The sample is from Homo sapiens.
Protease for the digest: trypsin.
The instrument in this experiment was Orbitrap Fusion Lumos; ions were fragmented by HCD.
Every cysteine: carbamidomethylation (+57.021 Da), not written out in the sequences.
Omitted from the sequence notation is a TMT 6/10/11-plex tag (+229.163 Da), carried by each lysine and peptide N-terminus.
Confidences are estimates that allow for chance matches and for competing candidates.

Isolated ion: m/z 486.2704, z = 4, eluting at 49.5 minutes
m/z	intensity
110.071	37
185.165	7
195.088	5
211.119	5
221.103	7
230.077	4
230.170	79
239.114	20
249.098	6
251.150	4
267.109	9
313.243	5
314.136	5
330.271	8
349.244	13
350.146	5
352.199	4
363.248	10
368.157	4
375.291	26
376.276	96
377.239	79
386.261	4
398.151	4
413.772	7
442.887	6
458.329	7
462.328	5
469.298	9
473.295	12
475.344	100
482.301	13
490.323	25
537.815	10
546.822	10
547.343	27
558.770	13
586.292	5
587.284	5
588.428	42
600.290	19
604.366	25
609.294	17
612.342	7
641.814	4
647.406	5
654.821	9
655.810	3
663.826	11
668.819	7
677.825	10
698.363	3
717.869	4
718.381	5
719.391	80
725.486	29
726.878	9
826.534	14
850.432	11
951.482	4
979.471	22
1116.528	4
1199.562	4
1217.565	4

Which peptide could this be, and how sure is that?
FLGGDMEHTHLVK
Match confidence: confident, 99%
Other contenders: none found

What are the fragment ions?
475.344 y(2)
376.276 y(1)
719.391 b(5)
377.239 b(1)
230.170 intact tag
588.428 y(3)
110.071 imm. H
725.486 y(4)
547.343 b(3)
604.366 b(4)
490.323 b(2)
979.471 b(7)
239.114 HT internal
600.290 b(9)-H2O++
609.294 b(9)++
826.534 y(5)
349.244 a(1)
482.301 y(6)++
558.770 b(8)++
473.295 y(6)-H2O++
850.432 b(6)
537.815 y(7)-H2O++
546.822 y(7)++
363.248 y(4)++
677.825 b(10)++
267.109 EH internal
726.878 y(11)++
668.819 b(10)-H2O++
612.342 y(8)++
221.103 HT-H2O internal
413.772 y(5)++
249.098 EH-H2O internal
462.328 a(2)
350.146 EHT-H2O internal
211.119 HT-CO internal
398.151 MEH internal
717.869 y(11)-H2O++
1116.528 b(8)
352.199 THL internal
951.482 a(7)
1199.562 b(9)-H2O
368.157 EHT internal
251.150 HL internal
230.077 GGD internal
698.363 y(10)++